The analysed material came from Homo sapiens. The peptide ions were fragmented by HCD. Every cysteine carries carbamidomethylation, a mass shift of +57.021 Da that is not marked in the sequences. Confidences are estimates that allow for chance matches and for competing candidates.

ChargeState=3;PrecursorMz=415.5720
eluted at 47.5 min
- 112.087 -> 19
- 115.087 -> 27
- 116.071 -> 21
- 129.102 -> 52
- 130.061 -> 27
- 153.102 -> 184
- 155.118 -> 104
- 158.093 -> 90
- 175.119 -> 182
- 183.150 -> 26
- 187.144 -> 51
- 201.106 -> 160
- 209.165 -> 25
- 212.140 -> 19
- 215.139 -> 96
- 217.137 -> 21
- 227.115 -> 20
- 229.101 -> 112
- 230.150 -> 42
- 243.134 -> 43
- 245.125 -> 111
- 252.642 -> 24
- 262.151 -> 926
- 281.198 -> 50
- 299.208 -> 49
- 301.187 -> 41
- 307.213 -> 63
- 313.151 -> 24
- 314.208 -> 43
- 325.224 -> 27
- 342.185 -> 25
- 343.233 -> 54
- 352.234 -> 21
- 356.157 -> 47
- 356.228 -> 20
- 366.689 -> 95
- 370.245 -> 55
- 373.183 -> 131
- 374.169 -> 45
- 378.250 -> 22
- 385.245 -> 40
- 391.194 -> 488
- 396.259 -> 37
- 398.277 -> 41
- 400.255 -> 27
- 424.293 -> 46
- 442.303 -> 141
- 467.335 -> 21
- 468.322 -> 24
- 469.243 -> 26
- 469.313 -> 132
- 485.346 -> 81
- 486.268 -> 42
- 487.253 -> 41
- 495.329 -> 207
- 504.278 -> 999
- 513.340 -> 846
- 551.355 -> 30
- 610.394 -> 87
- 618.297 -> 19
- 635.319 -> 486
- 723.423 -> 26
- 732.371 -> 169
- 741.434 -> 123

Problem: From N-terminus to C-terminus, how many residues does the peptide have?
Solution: It has 11 residues.

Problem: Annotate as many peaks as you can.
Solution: 175.119 [y1 +R], 262.151 [y2 +S], 391.194 [y3 +E], 504.278 [y4 +L], 252.642 [y4^2+], 635.319 [y5 +M], 732.371 [y6 +P], 366.689 [y6^2+], 230.150 [b2 +KT], 343.233 [b3 +I], 442.303 [b4 +V], 513.340 [b5 +A], 610.394 [b6 +P], 741.434 [b7 +M], 158.093 [y1-NH3], 245.125 [y2-NH3], 373.183 [y3-H2O], 374.169 [y3-NH3], 486.268 [y4-H2O], 487.253 [y4-NH3], 618.297 [y5-NH3], 212.140 [b2-H2O], 325.224 [b3-H2O], 424.293 [b4-H2O], 495.329 [b5-H2O], 723.423 [b7-H2O], 485.346 [a5], 187.144 [int TI-CO], 201.106 [int PM-CO], 215.139 [int TI], 229.101 [int PM], 243.134 [int LE], 314.208 [int TIV], 342.185 [int PML], 385.245 [int TIVA], 112.087 [Imm-R-NH3]

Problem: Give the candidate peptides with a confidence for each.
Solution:
- KTIVAPMLESR: almost certain

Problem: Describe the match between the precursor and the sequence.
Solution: Computed m/z 415.5726, giving -1.3 ppm error.

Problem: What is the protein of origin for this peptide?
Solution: Procollagen galactosyltransferase 2 (COLGALT2, Q8IYK4), residues 186 to 196.

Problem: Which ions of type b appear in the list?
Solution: b2, b3, b4, b5, b6 and b7.

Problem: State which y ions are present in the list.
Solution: y1, y2, y3, y4, y5 and y6.